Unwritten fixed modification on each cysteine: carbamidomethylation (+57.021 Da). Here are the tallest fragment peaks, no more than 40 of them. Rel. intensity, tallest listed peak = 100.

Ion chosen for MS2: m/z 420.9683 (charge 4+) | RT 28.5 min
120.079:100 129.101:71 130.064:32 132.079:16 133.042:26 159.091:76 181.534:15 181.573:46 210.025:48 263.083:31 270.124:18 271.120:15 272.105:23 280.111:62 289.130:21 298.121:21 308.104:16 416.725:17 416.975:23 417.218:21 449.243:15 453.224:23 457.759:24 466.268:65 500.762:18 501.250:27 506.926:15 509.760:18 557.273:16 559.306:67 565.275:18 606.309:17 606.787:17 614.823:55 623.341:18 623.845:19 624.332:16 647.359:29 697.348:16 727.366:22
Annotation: 647.359 -> y5, 466.268 -> y7++, 559.306 -> y8++, 623.341 -> y9++, 289.130 -> b2, 457.759 -> y7-NH3++, 614.823 -> y9-NH3++, 271.120 -> b2-H2O, 272.105 -> b2-NH3, 280.111 -> CF-CO internal, 308.104 -> CF internal, 120.079 -> imm. F, 133.042 -> imm. C(cam), 159.091 -> imm. W, 623.845 -> y9++ M+1
Candidate peptides:
#1 KCFQWQRNMRKV (90%)
Calculated mass: 1679.8501 Da | Share of listed intensity explained: 51% | Precursor neutral mass: 1679.844 Da

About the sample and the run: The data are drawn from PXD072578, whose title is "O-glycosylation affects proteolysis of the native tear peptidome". Biological source: Homo sapiens. The sample: material: tear fluid; extract: endogenous peptides (10 kDa filtrate). Data were acquired on peptides that had not been treated with a protease. Run on Orbitrap Eclipse, fragmented with HCD.